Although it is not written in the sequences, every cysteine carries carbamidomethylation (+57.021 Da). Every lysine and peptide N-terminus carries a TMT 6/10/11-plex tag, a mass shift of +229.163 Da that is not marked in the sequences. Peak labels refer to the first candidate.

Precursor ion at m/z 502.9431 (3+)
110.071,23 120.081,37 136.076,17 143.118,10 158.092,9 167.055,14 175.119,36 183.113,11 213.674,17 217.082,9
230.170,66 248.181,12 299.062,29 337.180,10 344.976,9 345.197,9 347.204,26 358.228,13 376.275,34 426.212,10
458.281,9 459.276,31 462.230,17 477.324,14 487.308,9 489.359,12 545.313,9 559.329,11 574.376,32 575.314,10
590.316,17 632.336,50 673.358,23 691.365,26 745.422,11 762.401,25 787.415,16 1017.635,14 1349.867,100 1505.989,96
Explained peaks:
158.09: y1-NH3
175.12: y1
230.17: tag ion
347.20: y3
358.23: b1
459.28: b2
462.23: y4
575.31: y5
590.32: b3
632.34: y6
673.36: b4-H2O
691.37: b4
745.42: y7
762.40: b5
Proposed peptide: QTMTALGIDTAR 0.99
Matched intensity: 39%
Cleavages seen: 10 of 11
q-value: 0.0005
Organism: Homo sapiens
Observed mass: 1505.807 Da

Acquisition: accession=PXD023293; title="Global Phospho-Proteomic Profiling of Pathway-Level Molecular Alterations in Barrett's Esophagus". The specimen is from Homo sapiens. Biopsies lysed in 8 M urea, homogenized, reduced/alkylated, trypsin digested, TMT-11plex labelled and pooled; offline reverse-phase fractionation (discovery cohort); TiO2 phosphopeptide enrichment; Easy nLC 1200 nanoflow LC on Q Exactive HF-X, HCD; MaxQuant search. Sample details: material: esophageal biopsy; multiplexed: Barrett's esophagus, paired adjacent normal and non-Barrett's control biopsies. Digested with trypsin. For these measurements the instrument was Q Exactive HF-X. Multiply charged fragments may be listed at their singly charged m/z, since the data were charge-deconvoluted.